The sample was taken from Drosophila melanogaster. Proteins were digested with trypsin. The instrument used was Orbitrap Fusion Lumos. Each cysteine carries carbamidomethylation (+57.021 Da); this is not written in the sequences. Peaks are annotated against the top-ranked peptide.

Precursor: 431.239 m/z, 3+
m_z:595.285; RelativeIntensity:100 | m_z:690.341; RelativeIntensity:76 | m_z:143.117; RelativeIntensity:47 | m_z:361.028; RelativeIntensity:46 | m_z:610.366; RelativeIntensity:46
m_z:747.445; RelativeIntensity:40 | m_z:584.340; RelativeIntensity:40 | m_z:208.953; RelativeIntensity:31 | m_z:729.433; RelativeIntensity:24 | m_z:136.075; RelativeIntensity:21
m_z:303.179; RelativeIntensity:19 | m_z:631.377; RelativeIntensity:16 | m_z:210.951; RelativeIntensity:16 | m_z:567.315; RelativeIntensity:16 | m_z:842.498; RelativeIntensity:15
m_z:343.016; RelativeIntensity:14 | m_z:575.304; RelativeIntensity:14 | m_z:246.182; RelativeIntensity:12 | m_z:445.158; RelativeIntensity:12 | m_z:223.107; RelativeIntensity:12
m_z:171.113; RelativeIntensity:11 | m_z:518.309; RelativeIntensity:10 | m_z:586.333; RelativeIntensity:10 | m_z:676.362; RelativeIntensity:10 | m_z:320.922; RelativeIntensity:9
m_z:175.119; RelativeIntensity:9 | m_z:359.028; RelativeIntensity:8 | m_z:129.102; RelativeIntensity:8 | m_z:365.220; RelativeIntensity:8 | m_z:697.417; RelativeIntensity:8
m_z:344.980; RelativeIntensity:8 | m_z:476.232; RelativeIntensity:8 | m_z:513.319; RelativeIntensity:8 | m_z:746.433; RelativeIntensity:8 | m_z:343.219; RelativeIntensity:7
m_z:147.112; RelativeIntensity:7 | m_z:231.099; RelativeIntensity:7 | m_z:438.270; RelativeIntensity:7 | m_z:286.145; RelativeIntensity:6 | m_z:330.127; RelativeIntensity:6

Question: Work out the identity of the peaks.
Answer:
y1 +R	175.12
y2 +Q	303.18
y4 +YE	595.29
y7++ +NEI	476.23
b5	584.34
b6 +I	697.42
b4-NH3	438.27
b5-NH3	567.32
immonium Y	136.08

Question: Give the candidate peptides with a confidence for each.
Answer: KLVNEIYEQR
Confidence: near certain

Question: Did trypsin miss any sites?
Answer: 1, located after K1.